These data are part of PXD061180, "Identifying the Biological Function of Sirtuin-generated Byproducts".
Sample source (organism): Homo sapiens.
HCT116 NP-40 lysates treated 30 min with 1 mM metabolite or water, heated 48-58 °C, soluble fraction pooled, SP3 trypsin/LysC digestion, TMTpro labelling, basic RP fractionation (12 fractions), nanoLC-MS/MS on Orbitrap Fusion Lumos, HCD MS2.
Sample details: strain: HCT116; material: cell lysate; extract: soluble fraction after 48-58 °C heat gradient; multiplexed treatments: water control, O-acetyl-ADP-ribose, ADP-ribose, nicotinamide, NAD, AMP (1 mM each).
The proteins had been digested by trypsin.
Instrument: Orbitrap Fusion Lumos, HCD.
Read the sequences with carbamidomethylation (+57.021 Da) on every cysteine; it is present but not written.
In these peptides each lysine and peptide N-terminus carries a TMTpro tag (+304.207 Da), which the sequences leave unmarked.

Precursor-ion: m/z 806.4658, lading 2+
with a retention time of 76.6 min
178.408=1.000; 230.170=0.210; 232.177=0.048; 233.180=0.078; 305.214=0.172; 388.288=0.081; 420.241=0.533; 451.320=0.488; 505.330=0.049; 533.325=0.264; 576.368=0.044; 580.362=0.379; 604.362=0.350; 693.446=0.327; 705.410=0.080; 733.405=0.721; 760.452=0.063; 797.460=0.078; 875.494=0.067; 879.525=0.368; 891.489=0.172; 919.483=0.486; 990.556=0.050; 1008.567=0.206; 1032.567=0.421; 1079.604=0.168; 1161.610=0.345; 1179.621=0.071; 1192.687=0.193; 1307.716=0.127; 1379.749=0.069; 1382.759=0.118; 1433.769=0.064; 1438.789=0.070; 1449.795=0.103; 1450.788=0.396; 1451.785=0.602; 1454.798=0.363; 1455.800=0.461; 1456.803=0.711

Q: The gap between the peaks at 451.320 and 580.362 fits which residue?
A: The two peaks differ by 129.042; this matches glutamate (E), residue mass 129.043.

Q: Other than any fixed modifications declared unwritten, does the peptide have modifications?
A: None.

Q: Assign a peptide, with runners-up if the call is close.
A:
- DLAEWLEK: very high

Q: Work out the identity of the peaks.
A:
305.214  intact tag
420.241  b1
451.320  y1
505.330  a2
533.325  b2
576.368  a3
580.362  y2
604.362  b3
693.446  y3
705.410  a4
733.405  b4
797.460  p-18^2+
879.525  y4
891.489  a5
919.483  b5
990.556  y5-18
1008.567  y5
1032.567  b6
1079.604  y6
1161.610  b7
1192.687  y7